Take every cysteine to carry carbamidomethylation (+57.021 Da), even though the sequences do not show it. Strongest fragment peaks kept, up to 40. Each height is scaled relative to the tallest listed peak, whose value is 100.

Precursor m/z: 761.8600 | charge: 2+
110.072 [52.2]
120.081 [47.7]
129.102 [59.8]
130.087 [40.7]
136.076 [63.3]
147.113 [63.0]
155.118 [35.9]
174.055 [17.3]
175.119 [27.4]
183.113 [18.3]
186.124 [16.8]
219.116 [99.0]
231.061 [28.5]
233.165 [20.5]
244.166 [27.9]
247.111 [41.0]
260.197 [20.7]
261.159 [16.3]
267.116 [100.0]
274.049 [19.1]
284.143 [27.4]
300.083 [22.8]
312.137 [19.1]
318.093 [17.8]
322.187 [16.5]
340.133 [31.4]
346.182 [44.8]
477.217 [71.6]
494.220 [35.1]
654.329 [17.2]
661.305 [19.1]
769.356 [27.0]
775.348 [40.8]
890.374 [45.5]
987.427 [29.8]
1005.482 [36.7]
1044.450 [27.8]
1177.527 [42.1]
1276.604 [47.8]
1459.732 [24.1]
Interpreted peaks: y1 +K 147.113, y2 +I 260.197, y5 +CFS 654.329, y6 +D 769.356, y8 +HV 1005.482, y10 +GD 1177.527, y11 +V 1276.604, b2 +M(ox)V 247.111, b3 +V 346.182, y1-H2O 129.102, y1-NH3 130.087, b2-CH4SO 183.113, a2 219.116, imm. H 110.072, imm. F 120.081
Proposed sequence: M(ox)VVGDHVDCFSIK (confidence 0.90)
PTMs: oxidation on M1; Formula: C65H103N17O21S2; Theoretical neutral mass: 1521.6956 Da; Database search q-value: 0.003; Measured neutral mass: 1521.705 Da; Residues the ladder does not order: M1-V2, G4-D5, H6-V7, C9-S11

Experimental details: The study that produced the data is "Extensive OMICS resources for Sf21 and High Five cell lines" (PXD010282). The study covers Spodoptera frugiperda and Trichoplusia ni. Sample details: strain: Sf21; material: cells; extract: tryptic peptides, high pH reversed-phase prefractionated; method: MaxQuant Andromeda peak list, HCD FTMS. The proteins underwent trypsin digestion. Peaks come from MaxQuant's processed lists, in which most multiply charged fragments are given as 1+.